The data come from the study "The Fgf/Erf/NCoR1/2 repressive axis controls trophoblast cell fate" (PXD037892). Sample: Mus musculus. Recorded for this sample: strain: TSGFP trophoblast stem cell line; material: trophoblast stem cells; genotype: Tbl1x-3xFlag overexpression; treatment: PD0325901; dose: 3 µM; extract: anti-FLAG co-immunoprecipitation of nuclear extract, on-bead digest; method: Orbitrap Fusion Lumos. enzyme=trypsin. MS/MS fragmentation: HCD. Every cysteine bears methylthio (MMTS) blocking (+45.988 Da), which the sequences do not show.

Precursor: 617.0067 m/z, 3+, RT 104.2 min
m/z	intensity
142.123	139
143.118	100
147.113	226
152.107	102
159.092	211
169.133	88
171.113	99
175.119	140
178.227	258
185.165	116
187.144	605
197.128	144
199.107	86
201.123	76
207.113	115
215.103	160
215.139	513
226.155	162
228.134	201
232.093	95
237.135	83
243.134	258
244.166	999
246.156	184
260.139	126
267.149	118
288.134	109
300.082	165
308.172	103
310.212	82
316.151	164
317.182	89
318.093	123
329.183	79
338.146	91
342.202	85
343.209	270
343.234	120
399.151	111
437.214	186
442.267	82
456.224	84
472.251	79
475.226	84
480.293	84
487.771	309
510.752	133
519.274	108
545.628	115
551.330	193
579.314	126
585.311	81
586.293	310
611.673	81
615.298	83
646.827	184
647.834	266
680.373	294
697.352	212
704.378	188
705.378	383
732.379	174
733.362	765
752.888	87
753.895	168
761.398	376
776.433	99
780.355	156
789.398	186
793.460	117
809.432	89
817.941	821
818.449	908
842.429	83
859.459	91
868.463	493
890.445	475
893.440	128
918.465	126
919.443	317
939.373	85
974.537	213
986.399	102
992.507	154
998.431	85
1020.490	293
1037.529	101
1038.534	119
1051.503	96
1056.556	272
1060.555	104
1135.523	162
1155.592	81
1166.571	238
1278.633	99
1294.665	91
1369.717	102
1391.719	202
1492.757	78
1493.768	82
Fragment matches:
- 147.113: y1 +K
- 244.166: y2 +P
- 343.234: y3 +V
- 480.293: y4 +H
- 551.330: y5 +A
- 680.373: y6 +E
- 793.460: y7 +I
- 1037.529: y9 +DE
- 1166.571: y10 +E
- 1294.665: y11 +K
- 647.834: y11^2
- 704.378: y12^2 +L
- 761.398: y13^2 +N
- 817.941: y14^2 +L
- 545.628: y14^3
- 868.463: y15^2 +T
- 579.314: y15^3
- 215.139: b2 +LT
- 442.267: b4 +LN
- 1056.556: b9
- 1369.717: b12 +IEA
- 753.895: b13^2 +H
- 226.155: y2-H2O
- 776.433: y7-NH3
- 510.752: y9-NH3^2
- 752.888: y13-NH3^2
- 809.432: y14-NH3^2
- 859.459: y15-H2O^2
- 197.128: b2-H2O
- 310.212: b3-H2O
- 187.144: a2
- 308.172: internal-AHV
- 329.183: internal-TLN
- 338.146: internal-EAH
- 437.214: internal-EAHV
- 818.449: y14^2 isotope
- 1038.534: y9 isotope
Call: LTLNLKEDEIEAHVPK
Probability: 0.99
PTMs: none | Calculated monoisotopic mass: 1847.9993 Da | Bonds covered: 14 of 15 | Protein match: Protein ELYS (Ahctf1, Q8CJF7) | Residues whose order the peaks leave open: D8-E9